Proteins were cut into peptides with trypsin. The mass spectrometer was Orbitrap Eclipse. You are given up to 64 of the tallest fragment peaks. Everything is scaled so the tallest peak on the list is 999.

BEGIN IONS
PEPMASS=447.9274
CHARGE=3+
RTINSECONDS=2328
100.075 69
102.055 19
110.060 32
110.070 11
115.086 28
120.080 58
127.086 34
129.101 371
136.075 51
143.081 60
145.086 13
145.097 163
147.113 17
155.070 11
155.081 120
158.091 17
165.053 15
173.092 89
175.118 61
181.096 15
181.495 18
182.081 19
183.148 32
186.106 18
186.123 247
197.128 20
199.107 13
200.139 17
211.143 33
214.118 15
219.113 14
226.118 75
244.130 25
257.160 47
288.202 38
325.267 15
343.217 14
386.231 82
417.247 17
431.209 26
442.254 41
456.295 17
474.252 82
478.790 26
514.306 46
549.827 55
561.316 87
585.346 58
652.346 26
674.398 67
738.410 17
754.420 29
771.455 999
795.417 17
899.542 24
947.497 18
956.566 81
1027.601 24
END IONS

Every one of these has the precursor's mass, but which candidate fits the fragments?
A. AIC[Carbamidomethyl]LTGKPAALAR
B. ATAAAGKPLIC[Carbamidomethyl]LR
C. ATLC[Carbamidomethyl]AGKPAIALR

(B)

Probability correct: 0.99
Identified fragments: y1 at 175.118; y2 at 288.202; y4 at 561.316; y5 at 674.398; y6 at 771.455; y6^2 at 386.231; y7 at 899.542; y8 at 956.566; y8^2 at 478.790; y9 at 1027.601; y9^2 at 514.306; y10^2 at 549.827; y11^2 at 585.346; b2 at 173.092; b3 at 244.130; y1-NH3 at 158.091; y3-NH3 at 431.209; y6-NH3 at 754.420; b2-H2O at 155.081; b3-H2O at 226.118; a2 at 145.097; precursor-NH3^3 at 442.254; AA-CO internal at 115.086; AA internal at 143.081; PL-CO internal at 183.148; GK internal at 186.123; PL internal at 211.143; AAA internal at 214.118; AGK internal at 257.160